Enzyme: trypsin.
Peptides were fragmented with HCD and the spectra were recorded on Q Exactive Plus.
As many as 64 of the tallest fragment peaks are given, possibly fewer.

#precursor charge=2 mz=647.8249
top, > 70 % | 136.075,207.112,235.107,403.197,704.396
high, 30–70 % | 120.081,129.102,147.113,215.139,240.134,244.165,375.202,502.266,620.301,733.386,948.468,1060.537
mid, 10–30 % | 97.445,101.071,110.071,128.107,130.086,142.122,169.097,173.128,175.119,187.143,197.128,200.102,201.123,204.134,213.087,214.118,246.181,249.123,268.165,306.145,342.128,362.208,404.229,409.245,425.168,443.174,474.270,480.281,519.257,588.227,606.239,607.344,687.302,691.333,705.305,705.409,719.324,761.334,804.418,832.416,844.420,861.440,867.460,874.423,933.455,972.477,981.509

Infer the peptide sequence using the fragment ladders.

The precursor is at m/z 647.8249, its charge is 2+, and its neutral mass is 1293.635 Da.

y ions: C-terminus first, starting mass water plus a proton (19.018):
y1 147.113: +128.095 = K
y3 404.229: +257.116 = possibly A + W, or E + Q (order not shown)
y4 519.257: +115.028 = D
y5 620.301: +101.044 = T
y6 733.386: +113.085 = L/I
y7 861.440: +128.054 = Q
y9 1060.537: +199.097 = possibly A + Q (order not shown)
Whole peptide (MH+) minus the last y ion: 234.11 = possibly A + Y, or F + S, or H + P (order not shown)

b series, reading in from the N-terminus, initial value a proton (1.007):
b2 235.107: +234.100 = possibly A + Y, or F + S, or H + P (order not shown)
b3 306.145: +71.038 = A

Joining the ladders at b 306.145 and y 861.440: 128.06 = Q

The steps fix (234.100 Da)AQQLTD(257.116 Da)K, where a mass stands for residues that they leave open. Read L as L or I.

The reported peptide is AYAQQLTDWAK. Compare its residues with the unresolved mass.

AY weighs 234.100, for the gap of 234.100.
WA weighs 257.116, for the gap of 257.116.
Total: 1293.635 Da calculated, 1293.635 Da from the precursor.

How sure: secure, 99%
Fragment annotation:
- 147.11: y1 +K
- 404.23: y3 +WA
- 519.26: y4 +D
- 620.30: y5 +T
- 733.39: y6 +L
- 861.44: y7 +Q
- 1060.54: y9 +AQ
- 235.11: b2 +AY
- 306.15: b3 +A
- 129.10: y1-H2O
- 130.09: y1-NH3
- 201.12: y2-NH3
- 844.42: y7-NH3
- 972.48: y8-NH3
- 207.11: a2
- 101.07: Q immonium
- 136.08: Y immonium